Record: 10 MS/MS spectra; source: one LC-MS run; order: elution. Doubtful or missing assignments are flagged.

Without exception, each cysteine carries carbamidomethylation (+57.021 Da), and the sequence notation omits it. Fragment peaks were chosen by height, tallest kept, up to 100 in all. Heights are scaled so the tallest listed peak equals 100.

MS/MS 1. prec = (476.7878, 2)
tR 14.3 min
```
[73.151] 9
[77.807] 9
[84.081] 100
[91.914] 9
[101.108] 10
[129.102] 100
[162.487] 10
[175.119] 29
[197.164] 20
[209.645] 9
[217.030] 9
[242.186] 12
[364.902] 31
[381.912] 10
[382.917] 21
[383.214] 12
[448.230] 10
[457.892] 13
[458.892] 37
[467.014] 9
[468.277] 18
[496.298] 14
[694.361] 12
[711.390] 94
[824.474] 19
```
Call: KLSQLAHR
Conf.: confident, 99%
Other contenders: none close
Protein: Electron carrier protein (BATR1942_02915, A0ABN3Z7X8)
Precursor neutral mass: 951.561 Da
Annotated peaks: 175.119 y1 | 383.214 y3 | 496.298 y4 | 711.390 y6 | 824.474 y7 | 242.186 b2 | 694.361 y6-NH3 | 101.108 a1 | 468.277 p-NH3(2+) | 84.081 imm K-NH3

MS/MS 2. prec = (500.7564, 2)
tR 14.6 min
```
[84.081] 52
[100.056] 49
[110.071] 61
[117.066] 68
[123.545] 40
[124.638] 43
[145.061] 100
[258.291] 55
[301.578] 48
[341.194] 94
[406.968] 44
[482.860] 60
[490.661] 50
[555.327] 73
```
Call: SGSDVTIHGK
Conf.: probable, 90%
Other contenders: none close
Protein: 3-phosphoshikimate 1-carboxyvinyltransferase (aroA, A0ABM5LY41)
Precursor neutral mass: 999.498 Da
Annotated peaks: 341.194 y3 | 555.327 y5 | 145.061 b2 | 117.066 a2 | 84.081 imm K-NH3 | 110.071 imm H

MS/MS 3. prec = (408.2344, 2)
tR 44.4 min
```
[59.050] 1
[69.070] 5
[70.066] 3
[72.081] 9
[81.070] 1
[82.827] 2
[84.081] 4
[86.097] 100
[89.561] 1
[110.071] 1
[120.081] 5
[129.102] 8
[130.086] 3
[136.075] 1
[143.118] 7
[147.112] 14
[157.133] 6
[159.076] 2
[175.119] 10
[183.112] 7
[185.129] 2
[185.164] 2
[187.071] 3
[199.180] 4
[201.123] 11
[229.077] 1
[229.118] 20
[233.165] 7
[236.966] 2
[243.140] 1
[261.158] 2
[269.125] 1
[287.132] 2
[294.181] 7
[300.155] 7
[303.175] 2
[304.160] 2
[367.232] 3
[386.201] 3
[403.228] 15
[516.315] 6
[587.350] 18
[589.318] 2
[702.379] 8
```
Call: IDAIVER
Conf.: confident, 99%
Other contenders: none close
Protein: Malate dehydrogenase (mdh, A0ABM5M028)
Precursor neutral mass: 814.454 Da
Annotated peaks: 175.119 y1 | 304.160 y2 | 403.228 y3 | 516.315 y4 | 587.350 y5 | 294.181 y5(2+) | 702.379 y6 | 229.118 b2 | 300.155 b3 | 287.132 y2-NH3 | 386.201 y3-NH3 | 201.123 a2 | 157.133 int(AI-CO) | 159.076 int(DA-CO) | 185.129 int(AI) | 187.071 int(DA) | 72.081 imm V | 86.097 imm L/I

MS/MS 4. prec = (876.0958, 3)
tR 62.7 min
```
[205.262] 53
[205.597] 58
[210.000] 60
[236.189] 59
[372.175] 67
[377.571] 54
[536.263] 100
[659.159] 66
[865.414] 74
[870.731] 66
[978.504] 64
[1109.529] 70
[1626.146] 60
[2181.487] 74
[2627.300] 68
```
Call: ELENSKEQM(ox)KGNLMLSLESTNSK
Conf.: possible, 55%
Other contenders: none close
Precursor neutral mass: 2625.266 Da
Annotated peaks: 536.263 y5 | 865.414 y8 | 978.504 y9 | 1109.529 y10 | 372.175 b3

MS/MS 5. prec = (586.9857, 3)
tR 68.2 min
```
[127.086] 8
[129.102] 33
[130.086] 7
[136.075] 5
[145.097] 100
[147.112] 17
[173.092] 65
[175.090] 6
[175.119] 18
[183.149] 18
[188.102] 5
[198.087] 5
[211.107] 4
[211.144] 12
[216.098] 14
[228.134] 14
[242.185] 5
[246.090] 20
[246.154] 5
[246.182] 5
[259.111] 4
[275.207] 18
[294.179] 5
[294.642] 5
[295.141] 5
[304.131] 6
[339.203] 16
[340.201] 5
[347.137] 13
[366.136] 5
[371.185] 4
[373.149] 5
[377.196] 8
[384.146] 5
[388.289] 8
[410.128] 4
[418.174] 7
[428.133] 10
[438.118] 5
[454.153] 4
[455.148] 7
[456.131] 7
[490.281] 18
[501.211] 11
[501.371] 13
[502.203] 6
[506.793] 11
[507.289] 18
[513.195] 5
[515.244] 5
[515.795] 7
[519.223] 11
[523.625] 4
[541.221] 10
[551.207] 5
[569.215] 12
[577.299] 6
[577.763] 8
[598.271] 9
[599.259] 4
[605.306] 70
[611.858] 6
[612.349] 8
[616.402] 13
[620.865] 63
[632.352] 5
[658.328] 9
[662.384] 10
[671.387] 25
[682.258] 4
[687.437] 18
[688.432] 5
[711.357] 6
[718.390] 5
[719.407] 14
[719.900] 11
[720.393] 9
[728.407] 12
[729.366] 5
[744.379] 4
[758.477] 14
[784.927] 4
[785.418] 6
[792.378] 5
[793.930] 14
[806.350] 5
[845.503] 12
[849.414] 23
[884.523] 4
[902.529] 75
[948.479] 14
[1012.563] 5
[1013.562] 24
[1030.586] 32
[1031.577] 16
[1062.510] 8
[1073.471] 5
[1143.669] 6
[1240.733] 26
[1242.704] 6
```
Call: TAMNTPIQGSAADIIKK
Conf.: confident, 99%
Other contenders: none close
Protein: DNA polymerase I (polA, A0ABN3ZCW4)
Precursor neutral mass: 1757.935 Da
Annotated peaks: 147.112 y1 | 275.207 y2 | 388.289 y3 | 501.371 y4 | 616.402 y5 | 687.437 y6 | 758.477 y7 | 845.503 y8 | 902.529 y9 | 1030.586 y10 | 515.795 y10(2+) | 1143.669 y11 | 1240.733 y12 | 620.865 y12(2+) | 671.387 y13(2+) | 728.407 y14(2+) | 793.930 y15(2+) | 173.092 b2 | 304.131 b3 | 418.174 b4 | 519.223 b5 | 729.366 b7 | 129.102 y1-H2O | 130.086 y1-NH3 | 884.523 y9-H2O | 1012.563 y10-H2O | 1013.562 y10-NH3 | 506.793 y10-H2O(2+) | 507.289 y10-NH3(2+) | 611.858 y12-H2O(2+) | 612.349 y12-NH3(2+) | 662.384 y13-H2O(2+) | 719.407 y14-H2O(2+) | 719.900 y14-NH3(2+) | 784.927 y15-H2O(2+) | 785.418 y15-NH3(2+) | 501.211 b5-H2O | 145.097 a2 | 183.149 int(PI-CO) | 188.102 int(NT-CO) | 198.087 int(NT-H2O) | 211.144 int(PI) | 216.098 int(NT) | 242.185 int(IK) | 246.090 int(MN) | 339.203 int(PIQ) | 347.137 int(MNT)

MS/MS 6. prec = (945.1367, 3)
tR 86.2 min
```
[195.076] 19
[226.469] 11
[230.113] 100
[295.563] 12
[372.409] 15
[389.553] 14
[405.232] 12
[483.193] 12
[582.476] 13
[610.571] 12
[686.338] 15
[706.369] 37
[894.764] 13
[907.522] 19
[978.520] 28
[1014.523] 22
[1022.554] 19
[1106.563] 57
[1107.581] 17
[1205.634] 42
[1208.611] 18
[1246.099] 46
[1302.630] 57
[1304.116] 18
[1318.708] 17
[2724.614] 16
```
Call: TQLGDQYSALKEQYGEDYLKEQVK
Conf.: probable, 90%
Other contenders: none close
Protein: Foldase protein PrsA (prsA, A0ABM5LUI5)
Precursor neutral mass: 2832.388 Da
Annotated peaks: 907.522 y7 | 1022.554 y8 | 1208.611 y10 | 686.338 y11(2+) | 1014.523 y17(2+) | 1246.099 y21(2+) | 1302.630 y22(2+) | 230.113 b2 | 1205.634 b11

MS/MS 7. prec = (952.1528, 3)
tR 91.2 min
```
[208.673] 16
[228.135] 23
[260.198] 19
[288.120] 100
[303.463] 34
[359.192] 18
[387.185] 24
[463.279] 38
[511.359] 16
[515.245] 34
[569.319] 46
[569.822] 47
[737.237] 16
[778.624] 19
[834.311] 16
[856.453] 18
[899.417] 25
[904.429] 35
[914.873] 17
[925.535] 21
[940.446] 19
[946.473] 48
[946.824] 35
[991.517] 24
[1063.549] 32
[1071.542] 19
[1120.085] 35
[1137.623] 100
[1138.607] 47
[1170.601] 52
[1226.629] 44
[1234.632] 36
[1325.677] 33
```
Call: TGEVQTLTEKIEEAGMPDHVKETALK
Conf.: probable, 90%
Other contenders: none close
Protein: Lon protease (lon, A0ABM5LZH6)
Precursor neutral mass: 2853.437 Da
Annotated peaks: 260.198 y2 | 925.535 y8 | 463.279 y8(2+) | 1137.623 y10 | 569.319 y10(2+) | 1325.677 y12 | 1063.549 y19(2+) | 1120.085 y20(2+) | 1170.601 y21(2+) | 1234.632 y22(2+) | 856.453 y23(3+) | 288.120 b3 | 387.185 b4 | 515.245 b5 | 899.417 b17-NH3(2+) | 359.192 a4 | 946.473 p-NH3(3+) | 228.135 int(VQ) | 569.822 y10(2+)+i

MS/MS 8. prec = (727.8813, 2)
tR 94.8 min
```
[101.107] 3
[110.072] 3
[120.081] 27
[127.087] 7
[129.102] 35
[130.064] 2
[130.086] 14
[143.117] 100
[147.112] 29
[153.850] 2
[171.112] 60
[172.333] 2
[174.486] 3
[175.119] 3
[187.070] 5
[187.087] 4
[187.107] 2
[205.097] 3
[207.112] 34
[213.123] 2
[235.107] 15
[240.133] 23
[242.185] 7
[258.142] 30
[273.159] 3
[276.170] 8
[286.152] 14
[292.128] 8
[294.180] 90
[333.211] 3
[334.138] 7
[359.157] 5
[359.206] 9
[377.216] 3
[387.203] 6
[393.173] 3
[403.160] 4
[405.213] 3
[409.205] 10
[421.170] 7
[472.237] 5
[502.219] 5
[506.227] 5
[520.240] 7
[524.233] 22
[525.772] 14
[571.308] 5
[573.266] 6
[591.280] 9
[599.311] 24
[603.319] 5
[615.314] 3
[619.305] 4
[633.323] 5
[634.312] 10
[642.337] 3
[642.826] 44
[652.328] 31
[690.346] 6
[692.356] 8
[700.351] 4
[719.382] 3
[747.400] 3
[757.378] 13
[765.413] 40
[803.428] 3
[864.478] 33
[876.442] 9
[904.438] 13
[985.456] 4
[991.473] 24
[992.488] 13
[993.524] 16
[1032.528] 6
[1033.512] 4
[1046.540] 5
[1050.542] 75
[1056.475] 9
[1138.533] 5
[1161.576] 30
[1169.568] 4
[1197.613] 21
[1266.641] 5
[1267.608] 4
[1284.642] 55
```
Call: AVSFGEVLKDDFK
Conf.: confident, 99%
Other contenders: none close
Protein: Serine hydroxymethyltransferase (glyA, A0ABM5M243)
Precursor neutral mass: 1453.748 Da
Annotated peaks: 147.112 y1 | 294.180 y2 | 409.205 y3 | 524.233 y4 | 652.328 y5 | 765.413 y6 | 864.478 y7 | 993.524 y8 | 1050.542 y9 | 525.772 y9(2+) | 1197.613 y10 | 599.311 y10(2+) | 1284.642 y11 | 642.826 y11(2+) | 692.356 y12(2+) | 171.112 b2 | 258.142 b3 | 405.213 b4 | 591.280 b6 | 690.346 b7 | 803.428 b8 | 1046.540 b10 | 1161.576 b11 | 129.102 y1-H2O | 130.086 y1-NH3 | 276.170 y2-H2O | 506.227 y4-H2O | 634.312 y5-H2O | 747.400 y6-H2O | 1032.528 y9-H2O | 1033.512 y9-NH3 | 1266.641 y11-H2O | 1267.608 y11-NH3 | 240.133 b3-H2O | 387.203 b4-H2O | 573.266 b6-H2O | 143.117 a2 | 377.216 a4 | 187.070 int(GE) | 187.107 int(VS) | 205.097 int(FG) | 207.112 int(SF-CO) | 235.107 int(SF) | 242.185 int(LK) | 292.128 int(SFG) | 334.138 int(FGE) | 359.157 int(KDD) | 421.170 int(SFGE) | 472.237 int(LKDD) | 101.107 imm K | 120.081 imm F

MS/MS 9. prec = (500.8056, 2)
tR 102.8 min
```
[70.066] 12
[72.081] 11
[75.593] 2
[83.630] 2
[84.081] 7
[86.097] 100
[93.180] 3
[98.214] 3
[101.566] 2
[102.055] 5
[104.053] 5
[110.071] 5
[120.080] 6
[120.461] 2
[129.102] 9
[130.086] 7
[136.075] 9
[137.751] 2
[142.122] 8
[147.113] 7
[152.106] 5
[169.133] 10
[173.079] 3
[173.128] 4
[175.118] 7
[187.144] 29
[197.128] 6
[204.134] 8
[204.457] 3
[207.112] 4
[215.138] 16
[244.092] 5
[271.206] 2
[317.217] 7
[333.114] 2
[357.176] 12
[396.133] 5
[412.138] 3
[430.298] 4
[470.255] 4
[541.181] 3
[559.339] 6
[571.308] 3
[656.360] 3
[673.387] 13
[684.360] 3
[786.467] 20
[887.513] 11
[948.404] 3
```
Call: LTINELLGK
Conf.: confident, 99%
Other contenders: none close
Protein: DUF421 domain-containing protein (BATR1942_04205, A0ABM5LVA9)
Precursor neutral mass: 999.597 Da
Annotated peaks: 147.113 y1 | 204.134 y2 | 317.217 y3 | 430.298 y4 | 559.339 y5 | 673.387 y6 | 786.467 y7 | 887.513 y8 | 215.138 b2 | 571.308 b5 | 129.102 y1-H2O | 130.086 y1-NH3 | 656.360 y6-NH3 | 197.128 b2-H2O | 187.144 a2 | 244.092 int(NE) | 357.176 int(INE) | 84.081 imm K-NH3 | 86.097 imm L/I | 102.055 imm E

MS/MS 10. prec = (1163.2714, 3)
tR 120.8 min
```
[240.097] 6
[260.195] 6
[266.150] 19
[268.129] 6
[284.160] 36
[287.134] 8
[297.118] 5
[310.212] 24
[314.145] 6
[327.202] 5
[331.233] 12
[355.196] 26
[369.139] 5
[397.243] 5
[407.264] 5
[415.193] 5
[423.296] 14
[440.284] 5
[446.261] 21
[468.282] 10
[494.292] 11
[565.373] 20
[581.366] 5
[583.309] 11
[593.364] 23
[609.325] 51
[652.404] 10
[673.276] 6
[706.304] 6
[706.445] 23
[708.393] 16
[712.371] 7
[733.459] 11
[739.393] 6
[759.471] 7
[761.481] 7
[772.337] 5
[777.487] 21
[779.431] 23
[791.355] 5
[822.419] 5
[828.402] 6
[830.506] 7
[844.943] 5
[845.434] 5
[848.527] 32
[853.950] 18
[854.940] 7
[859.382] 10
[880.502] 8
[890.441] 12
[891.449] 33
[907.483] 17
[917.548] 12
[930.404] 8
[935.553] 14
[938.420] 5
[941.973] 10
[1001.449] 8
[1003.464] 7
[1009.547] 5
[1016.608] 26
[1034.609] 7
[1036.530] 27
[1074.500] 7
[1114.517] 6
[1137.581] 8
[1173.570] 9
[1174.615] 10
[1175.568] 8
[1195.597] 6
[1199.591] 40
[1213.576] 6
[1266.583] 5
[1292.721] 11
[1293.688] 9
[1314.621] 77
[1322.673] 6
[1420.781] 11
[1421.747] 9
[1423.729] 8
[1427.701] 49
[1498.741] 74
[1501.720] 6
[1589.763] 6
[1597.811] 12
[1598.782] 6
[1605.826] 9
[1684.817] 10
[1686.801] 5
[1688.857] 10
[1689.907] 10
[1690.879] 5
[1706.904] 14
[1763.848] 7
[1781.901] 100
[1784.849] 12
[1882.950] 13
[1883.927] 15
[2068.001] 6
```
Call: SPVPIVLAASVEEQGQTPSVAIDYEQAVYDAIK
Conf.: confident, 99%
Other contenders: none close
Protein: Catabolite control protein A (BATR1942_12680, A0ABM5M003)
Precursor neutral mass: 3486.792 Da
Annotated peaks: 260.195 y2 | 331.233 y3 | 446.261 y4 | 609.325 y5 | 708.393 y6 | 779.431 y7 | 907.483 y8 | 1036.530 y9 | 1199.591 y10 | 1314.621 y11 | 1427.701 y12 | 1498.741 y13 | 1597.811 y14 | 1781.901 y16 | 891.449 y16(2+) | 1882.950 y17 | 941.973 y17(2+) | 2068.001 y19 | 284.160 b3 | 494.292 b5 | 593.364 b6 | 706.445 b7 | 777.487 b8 | 848.527 b9 | 935.553 b10 | 1292.721 b13 | 1420.781 b14 | 1605.826 b16 | 1706.904 b17 | 266.150 b3-H2O | 759.471 b8-H2O | 830.506 b9-H2O | 917.548 b10-H2O | 1016.608 b11-H2O | 565.373 a6 | 287.134 int(GQT) | 310.212 int(VPI) | 314.145 int(QGQ) | 355.196 int(PSVA) | 407.264 int(PVPI) | 415.193 int(QGQT) | 423.296 int(PIVL) | 468.282 int(PSVAI) | 583.309 int(PSVAID)

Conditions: The sample derives from Bacillus atrophaeus ATCC 9372. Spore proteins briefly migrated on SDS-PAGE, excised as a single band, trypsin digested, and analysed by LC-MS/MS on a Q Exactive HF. Sample details: strain: ATCC 9372; material: spores; extract: SDS-PAGE single band, trypsin digest. Proteolytic enzyme: trypsin. Source instrument: Q Exactive HF.